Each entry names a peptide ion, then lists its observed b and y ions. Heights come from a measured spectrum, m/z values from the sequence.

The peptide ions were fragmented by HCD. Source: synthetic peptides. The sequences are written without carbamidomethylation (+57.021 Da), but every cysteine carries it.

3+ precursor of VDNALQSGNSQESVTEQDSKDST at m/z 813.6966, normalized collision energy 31
120.066 41 y1
207.098 18 y2
215.103 18 b2
329.146 52 b3
400.183 100 b4
450.219 28 y4
513.267 51 b5
537.251 45 y5
641.325 34 b6
652.278 44 y6
728.357 19 b7
780.337 39 y7
909.380 40 y8
1010.427 98 y9
1196.528 22 y11
1325.570 22 y12

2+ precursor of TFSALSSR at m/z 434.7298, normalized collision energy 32
175.119 12 y1
231.637 1 y4^2
249.123 16 b2
262.151 2 y2
336.155 2 b3
349.183 12 y3
384.206 1 y7^2
462.267 15 y4
533.304 19 y5
620.336 100 y6
767.405 4 y7

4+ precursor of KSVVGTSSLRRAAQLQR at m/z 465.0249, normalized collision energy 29
175.119 4 y1
216.134 1 b2
303.178 1 y2
315.203 1 b3
462.936 1 y12^3
481.943 8 y13^3
514.966 14 y14^3
547.988 27 y15^3
561.660 1 b16^3
576.999 100 y16^3
693.900 1 y12^2
722.411 1 y13^2
771.945 1 y14^2

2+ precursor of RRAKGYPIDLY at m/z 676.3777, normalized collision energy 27
182.081 6 y1
295.165 2 y2
366.717 2 b6^2
415.243 1 b7^2
471.785 4 b8^2
529.299 100 b9^2
585.841 14 b10^2
620.329 3 y5
732.426 2 b6